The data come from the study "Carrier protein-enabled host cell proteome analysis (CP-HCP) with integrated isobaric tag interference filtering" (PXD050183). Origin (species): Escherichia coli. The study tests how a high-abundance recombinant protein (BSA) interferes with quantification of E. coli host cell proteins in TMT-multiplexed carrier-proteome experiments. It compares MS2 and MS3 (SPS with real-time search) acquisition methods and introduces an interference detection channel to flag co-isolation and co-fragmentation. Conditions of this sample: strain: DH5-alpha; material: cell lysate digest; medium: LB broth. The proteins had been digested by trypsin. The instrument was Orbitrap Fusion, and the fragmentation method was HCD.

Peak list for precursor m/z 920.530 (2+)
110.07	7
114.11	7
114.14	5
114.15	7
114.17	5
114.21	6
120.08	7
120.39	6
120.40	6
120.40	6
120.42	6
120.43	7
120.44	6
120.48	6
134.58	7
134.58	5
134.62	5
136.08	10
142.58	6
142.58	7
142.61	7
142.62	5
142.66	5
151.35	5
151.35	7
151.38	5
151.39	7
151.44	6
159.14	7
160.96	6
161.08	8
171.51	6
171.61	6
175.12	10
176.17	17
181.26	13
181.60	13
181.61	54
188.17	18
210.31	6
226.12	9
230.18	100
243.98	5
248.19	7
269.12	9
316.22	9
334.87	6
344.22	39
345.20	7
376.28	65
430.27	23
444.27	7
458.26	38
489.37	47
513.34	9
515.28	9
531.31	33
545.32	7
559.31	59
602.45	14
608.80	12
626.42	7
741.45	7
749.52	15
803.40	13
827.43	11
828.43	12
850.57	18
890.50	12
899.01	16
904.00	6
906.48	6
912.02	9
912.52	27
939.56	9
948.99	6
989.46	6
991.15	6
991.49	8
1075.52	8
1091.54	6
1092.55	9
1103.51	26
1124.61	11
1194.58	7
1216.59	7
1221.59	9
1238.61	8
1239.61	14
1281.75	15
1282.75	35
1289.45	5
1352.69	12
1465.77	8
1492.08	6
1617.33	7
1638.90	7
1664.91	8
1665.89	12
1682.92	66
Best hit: [TMT6plex]-NNTPGNYTFILK[TMT6plex]
Reliability: secure, 99%
Could also be: none found
Elemental formula: C79[13C]8H136N18[15N]2O23; Theoretical neutral mass: 1839.0296 Da; Share of listed intensity explained: 33%; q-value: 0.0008; From protein: Uncharacterized protein YciO (yciO, P0AFR4); Species: Escherichia coli
Explained peaks:
ion	m/z
y1	376.28
y2	489.37
y3	602.45
y4	749.52
y5	850.57
y9	1281.75
b1	344.22
b2	458.26
b3	559.31
b6	827.43
b8	1091.54
b9	1238.61
b9-NH3	1221.59
a1	316.22
a2	430.27
a3	531.31
precursor-NH3++	912.02
immonium F	120.08
immonium Y	136.08